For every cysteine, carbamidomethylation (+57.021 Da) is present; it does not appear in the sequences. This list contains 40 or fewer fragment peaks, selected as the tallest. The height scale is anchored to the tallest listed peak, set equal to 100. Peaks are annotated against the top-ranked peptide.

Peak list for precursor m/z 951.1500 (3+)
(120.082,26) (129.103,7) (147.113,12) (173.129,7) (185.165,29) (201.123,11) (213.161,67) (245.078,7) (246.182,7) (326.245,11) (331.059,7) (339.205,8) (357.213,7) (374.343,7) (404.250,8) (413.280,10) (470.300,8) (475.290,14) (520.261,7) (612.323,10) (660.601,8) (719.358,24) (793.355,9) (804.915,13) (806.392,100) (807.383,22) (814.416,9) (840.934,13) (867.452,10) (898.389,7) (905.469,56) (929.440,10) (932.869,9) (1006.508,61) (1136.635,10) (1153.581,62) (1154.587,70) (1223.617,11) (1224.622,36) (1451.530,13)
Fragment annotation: y8+ 806.39, y11+ iso1 1154.59, b2+ 213.16, y11+ 1153.58, y10+ 1006.51, y9+ 905.47, y12+ 1224.62, a2+ 185.17, immonium F 120.08, y7+ 719.36, y5+ 475.29, y1+ 147.11, b13-H2O+ 1223.62, internal IS 201.12, b3+ 326.25, b9+ 867.45, b4+ 413.28, b5+ 470.30, y4+ 404.25, y2+ 246.18, internal IS-CO 173.13, y1-H2O+ 129.10, internal ED 245.08, internal VSLG 357.21
Best hit: VLISGPNDASTVSLGN[+0.9840]TAFTVSEDAGTVK (possible, 45%) / VLISGPNDASTVSLGNTAFTVSEDAGTVK selected as M+1 (unlikely, 30%) / VLISGPN[+0.9840]DASTVSLGNTAFTVSEDAGTVK (unlikely, 25%)
Protein match: Extracellular matrix organizing protein FRAS1 (FRAS1, Q86XX4)
Residues: 2786-2814
Taxon: Homo sapiens
Measured neutral mass: 2850.428 Da

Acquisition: The sample was sourced from Homo sapiens. Digest: trypsin. Fragmentation | HCD.